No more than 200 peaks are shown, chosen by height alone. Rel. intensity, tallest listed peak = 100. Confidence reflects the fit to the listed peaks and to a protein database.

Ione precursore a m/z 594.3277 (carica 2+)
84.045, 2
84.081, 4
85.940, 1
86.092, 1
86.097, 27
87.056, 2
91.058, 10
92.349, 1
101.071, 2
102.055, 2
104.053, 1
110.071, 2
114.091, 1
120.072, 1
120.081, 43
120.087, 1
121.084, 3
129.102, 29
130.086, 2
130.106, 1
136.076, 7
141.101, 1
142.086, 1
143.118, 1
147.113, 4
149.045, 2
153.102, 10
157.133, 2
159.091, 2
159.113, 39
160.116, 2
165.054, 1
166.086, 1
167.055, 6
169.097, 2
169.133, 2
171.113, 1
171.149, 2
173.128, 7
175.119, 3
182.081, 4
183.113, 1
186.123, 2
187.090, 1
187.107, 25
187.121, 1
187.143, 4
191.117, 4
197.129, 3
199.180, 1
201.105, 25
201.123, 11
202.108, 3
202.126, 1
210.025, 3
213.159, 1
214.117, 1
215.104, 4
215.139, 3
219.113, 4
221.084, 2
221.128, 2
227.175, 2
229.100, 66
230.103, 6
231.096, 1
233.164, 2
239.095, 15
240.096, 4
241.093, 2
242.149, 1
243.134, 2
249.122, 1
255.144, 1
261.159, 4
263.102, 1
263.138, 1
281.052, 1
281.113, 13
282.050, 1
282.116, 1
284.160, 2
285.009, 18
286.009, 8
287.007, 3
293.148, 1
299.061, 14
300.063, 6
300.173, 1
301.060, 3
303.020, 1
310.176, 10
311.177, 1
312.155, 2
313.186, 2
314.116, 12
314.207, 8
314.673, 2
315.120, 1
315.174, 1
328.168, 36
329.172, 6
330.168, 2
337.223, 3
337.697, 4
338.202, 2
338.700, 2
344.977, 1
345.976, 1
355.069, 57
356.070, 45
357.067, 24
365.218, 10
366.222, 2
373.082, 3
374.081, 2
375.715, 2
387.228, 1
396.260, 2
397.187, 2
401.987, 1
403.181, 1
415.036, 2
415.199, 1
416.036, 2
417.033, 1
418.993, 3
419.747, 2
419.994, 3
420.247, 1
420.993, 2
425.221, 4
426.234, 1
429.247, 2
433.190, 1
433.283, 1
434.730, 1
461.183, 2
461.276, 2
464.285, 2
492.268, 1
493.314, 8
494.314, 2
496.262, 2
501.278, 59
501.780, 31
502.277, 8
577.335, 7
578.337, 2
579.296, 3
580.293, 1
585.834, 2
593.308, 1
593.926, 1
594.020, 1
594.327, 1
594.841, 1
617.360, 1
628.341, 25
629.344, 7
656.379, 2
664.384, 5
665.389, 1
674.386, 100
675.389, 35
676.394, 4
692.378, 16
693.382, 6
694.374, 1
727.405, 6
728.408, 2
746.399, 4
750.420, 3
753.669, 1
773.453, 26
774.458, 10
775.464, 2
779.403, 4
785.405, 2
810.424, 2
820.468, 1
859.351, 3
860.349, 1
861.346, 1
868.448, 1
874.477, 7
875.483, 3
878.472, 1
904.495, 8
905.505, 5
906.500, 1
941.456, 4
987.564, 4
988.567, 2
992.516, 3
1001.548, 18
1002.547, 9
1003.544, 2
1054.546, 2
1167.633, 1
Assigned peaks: 182.08 y1 | 310.18 y2 | 577.34 y5 | 674.39 y6 | 337.70 y6(2+) | 773.45 y7 | 387.23 y7(2+) | 904.50 y8 | 1001.55 y9 | 501.28 y9(2+) | 187.11 b2 | 284.16 b3 | 415.20 b4 | 878.47 b9 | 293.15 y2-NH3 | 169.10 b2-H2O | 397.19 b4-H2O | 496.26 b5-H2O | 159.11 a2 | 594.33 precursor(2+) | 328.17 int VPM | 365.22 int PPGI | 396.26 int PGIK | 425.22 int PMVP | 493.31 int PPGIK | 579.30 int PMVPPG | 84.08 immonium K-NH3 | 86.10 immonium L/I | 104.05 immonium M | 136.08 immonium Y | 160.12 a2 iso1 | 311.18 y2 iso1 | 329.17 int VPM iso1 | 338.20 y6(2+) iso1 | 366.22 int PPGI iso1 | 494.31 int PPGIK iso1 | 501.78 y9(2+) iso1 | 502.28 y9(2+) iso2 | 578.34 y5 iso1 | 675.39 y6 iso1 | 676.39 y6 iso2 | 774.46 y7 iso1 | 775.46 y7 iso2 | 905.51 y8 iso1 | 906.50 y8 iso2 | 1002.55 y9 iso1 | 1003.54 y9 iso2
Sequence: SVPMVPPGIKY [0.99]
Theoretical neutral mass: 1186.6420 Da; Mass error: -1.0 ppm; Bond coverage: 7 of 10; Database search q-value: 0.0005; Organism: Homo sapiens; Termini: one end was not made by the enzyme; Order taken from the database: S1-V2, P7-I9

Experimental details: The sample comes from Homo sapiens. Conditions of this sample: material: nasal mucosa tissue; clinical group: chronic rhinosinusitis. The digestion used trypsin. The peptide ions were fragmented by HCD; the mass spectrometer was Q Exactive HF.